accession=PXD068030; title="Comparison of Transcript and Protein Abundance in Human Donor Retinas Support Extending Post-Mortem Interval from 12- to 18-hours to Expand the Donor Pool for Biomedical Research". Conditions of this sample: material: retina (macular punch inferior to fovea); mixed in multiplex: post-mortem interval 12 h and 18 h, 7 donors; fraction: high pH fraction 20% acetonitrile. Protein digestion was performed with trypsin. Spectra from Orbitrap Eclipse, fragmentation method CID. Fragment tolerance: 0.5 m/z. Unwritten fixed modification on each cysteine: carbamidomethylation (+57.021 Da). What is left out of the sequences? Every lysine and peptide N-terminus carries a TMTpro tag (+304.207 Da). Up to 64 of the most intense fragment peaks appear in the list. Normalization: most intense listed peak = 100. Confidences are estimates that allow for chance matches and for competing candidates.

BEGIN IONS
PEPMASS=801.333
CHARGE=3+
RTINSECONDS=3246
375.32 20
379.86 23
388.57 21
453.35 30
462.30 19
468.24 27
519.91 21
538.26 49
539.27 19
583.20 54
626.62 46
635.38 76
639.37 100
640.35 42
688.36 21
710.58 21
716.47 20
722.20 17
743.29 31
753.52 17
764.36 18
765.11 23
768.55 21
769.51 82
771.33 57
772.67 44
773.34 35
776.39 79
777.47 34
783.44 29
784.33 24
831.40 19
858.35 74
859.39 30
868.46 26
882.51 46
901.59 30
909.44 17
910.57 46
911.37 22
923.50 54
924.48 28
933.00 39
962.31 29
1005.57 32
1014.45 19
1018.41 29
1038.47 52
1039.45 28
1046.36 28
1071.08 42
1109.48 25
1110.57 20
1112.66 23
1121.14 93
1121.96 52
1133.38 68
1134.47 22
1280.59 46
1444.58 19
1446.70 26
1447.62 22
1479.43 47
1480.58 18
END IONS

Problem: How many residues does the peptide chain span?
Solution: Its length is 16 residues.

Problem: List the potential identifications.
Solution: YDCDCDCADFHTYLSR [99%]

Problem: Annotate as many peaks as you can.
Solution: y3 at 375.32, y7(2+) or y11(3+) at 462.30, b1 at 468.24, y8(2+) at 519.91, y4 at 538.26, y4 isotope at 539.27, b2 at 583.20, y10(2+) at 635.38, y5 at 639.37, y5 isotope at 640.35, b3 at 743.29, y12(2+) at 772.67, y6 at 776.39, y6 isotope at 777.47, b4 at 858.35, b4 isotope at 859.39, b11(2+) at 882.51, y14(2+) at 910.57, y7 at 923.50, y7 isotope at 924.48, b12(2+) at 933.00, b13(2+) at 1014.45, b5 at 1018.41, y8 at 1038.47, y8 isotope at 1039.45, b14(2+) at 1071.08, y9 at 1109.48, y9 isotope at 1110.57, b6 at 1133.38, b6 isotope at 1134.47, b9 at 1479.43, b9 isotope at 1480.58

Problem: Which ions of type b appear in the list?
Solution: b1, b2, b3, b4, b5, b6, b9, b11, b12, b13 and b14.

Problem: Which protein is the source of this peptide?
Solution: Gamma-crystallin S (CRYGS, P22914), residues 21 to 36.

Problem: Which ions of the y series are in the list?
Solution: y3, y4, y5, y6, y7, y8, y9, y10, y12 and y14.